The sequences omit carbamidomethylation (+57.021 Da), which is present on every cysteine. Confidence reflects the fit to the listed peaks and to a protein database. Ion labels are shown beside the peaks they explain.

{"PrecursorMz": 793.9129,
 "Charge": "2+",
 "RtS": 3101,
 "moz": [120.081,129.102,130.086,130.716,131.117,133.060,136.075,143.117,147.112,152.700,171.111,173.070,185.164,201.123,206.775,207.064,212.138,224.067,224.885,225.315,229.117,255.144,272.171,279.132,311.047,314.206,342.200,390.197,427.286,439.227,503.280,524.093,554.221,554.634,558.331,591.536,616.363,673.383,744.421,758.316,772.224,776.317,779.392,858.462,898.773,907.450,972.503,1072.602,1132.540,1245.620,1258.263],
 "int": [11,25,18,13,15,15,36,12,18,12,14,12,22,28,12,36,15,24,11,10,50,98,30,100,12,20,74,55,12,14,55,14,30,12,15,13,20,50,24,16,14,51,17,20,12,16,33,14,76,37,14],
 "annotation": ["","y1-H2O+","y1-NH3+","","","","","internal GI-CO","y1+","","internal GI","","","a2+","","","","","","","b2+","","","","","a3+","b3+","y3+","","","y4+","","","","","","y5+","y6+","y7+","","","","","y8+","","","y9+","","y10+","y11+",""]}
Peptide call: LDILCNNAGIINEK 99%
Chemical formula: C67H115N19O23S; Monoisotopic mass: 1585.8134 Da; Precursor mass error: -1.4 ppm; Backbone bonds with an ion: 11 of 13; From protein: 15-hydroxyprostaglandin dehydrogenase [NAD(+)] (LOC116289825, A0A6P8HAI3); Order taken from the database: L1-D2, N12-E13

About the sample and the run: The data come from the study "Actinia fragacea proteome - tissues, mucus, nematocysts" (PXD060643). Biological source: Actinia fragacea. Proteolysis: trypsin. Acquisition instrument: Q Exactive HF.